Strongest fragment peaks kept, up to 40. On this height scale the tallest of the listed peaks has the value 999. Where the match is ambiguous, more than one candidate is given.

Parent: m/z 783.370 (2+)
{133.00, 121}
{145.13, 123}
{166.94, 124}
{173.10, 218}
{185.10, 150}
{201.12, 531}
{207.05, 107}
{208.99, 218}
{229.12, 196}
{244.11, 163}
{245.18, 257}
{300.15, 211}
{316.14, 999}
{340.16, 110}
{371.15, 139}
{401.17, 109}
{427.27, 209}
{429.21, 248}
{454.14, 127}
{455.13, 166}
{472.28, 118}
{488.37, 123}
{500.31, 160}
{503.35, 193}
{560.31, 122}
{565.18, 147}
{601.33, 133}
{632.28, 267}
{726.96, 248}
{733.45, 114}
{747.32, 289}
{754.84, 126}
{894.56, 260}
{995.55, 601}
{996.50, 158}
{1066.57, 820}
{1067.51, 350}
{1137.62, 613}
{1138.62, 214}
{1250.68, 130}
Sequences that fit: {"AEDLAATFDENEIK": "99%"}
Modified residues: none | Molecular formula: C67H104N16O27 | Intensity explained: 66% | Bonds covered: 9 of 13 | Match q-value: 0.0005 | Neutral mass: 1564.725 Da
Labelled peaks:
{133.00, 121} (unknown)
{145.13, 123} (unknown)
{166.94, 124} (unknown)
{173.10, 218} (a2)
{185.10, 150} (unknown)
{201.12, 531} (b2)
{207.05, 107} (unknown)
{208.99, 218} (unknown)
{229.12, 196} (unknown)
{244.11, 163} (unknown)
{245.18, 257} (unknown)
{300.15, 211} (unknown)
{316.14, 999} (b3)
{340.16, 110} (unknown)
{371.15, 139} (unknown)
{401.17, 109} (a4)
{427.27, 209} (unknown)
{429.21, 248} (b4)
{454.14, 127} (unknown)
{455.13, 166} (unknown)
{472.28, 118} (a5)
{488.37, 123} (unknown)
{500.31, 160} (b5)
{503.35, 193} (y4)
{560.31, 122} (y10-H2O²⁺)
{565.18, 147} (unknown)
{601.33, 133} (unknown)
{632.28, 267} (y5)
{726.96, 248} (unknown)
{733.45, 114} (unknown)
{747.32, 289} (y6)
{754.84, 126} (unknown)
{894.56, 260} (y7)
{995.55, 601} (y8)
{996.50, 158} (y8 iso1)
{1066.57, 820} (y9)
{1067.51, 350} (y9 iso1)
{1137.62, 613} (y10)
{1138.62, 214} (y10 iso1)
{1250.68, 130} (y11)

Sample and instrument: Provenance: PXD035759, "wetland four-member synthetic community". Sample details: organism: Ruminiclostridium cellulolyticum + Desulfovibrio vulgaris + Methanospirillum hungatei + Methanosaeta concilii; strain: H10 + Hildenborough + JF-1 + GP6; material: cells (quad-culture cell pellet); medium: modified VM medium with 10 g/L cellulose. The peptides result from digestion with trypsin. Spectra were acquired by HCD fragmentation; the instrument was LTQ Orbitrap Elite. Expect fragment mass errors of up to 0.5 m/z.